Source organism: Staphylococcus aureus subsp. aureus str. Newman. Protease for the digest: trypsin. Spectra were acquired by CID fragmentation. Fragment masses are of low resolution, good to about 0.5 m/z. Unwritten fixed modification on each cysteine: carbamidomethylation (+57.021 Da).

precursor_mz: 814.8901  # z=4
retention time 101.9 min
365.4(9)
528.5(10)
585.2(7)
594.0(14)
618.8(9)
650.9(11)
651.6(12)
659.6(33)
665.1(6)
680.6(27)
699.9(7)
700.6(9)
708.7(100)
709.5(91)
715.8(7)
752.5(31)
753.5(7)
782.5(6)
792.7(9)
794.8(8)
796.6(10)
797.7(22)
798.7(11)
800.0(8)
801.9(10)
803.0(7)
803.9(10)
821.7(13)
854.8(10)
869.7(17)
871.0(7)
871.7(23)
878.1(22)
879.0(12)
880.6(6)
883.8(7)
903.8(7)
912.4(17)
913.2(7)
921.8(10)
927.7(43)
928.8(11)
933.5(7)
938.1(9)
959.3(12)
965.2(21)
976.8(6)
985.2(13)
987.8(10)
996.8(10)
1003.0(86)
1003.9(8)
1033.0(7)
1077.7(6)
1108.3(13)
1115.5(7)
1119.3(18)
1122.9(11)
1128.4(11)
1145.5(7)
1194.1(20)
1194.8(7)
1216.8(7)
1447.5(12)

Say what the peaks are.
365.4 y3, 651.6 y6, 708.7 y7, 871.7 y8, 1216.8 y22(2+), 528.5 b9(2+), 594.0 b10(2+), 659.6 b11(2+), 821.7 b14(2+), 878.1 b15(2+), 927.7 b16(2+), 680.6 b18(3+), 1077.7 b19(2+), 1128.4 b20(2+), 965.2 b26(3+), 1119.3 b20-H2O(2+)

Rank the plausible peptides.
1) HTTQHGYTEMMVPQLVNADTMYGTGQLPK(+8.01) (99%)

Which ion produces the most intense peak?
It is y7 at m/z 708.7: the last 7 residues (GTGQLPK), charge 1+.

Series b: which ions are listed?
b9, b10, b11, b14, b15, b16, b18, b19, b20 and b26.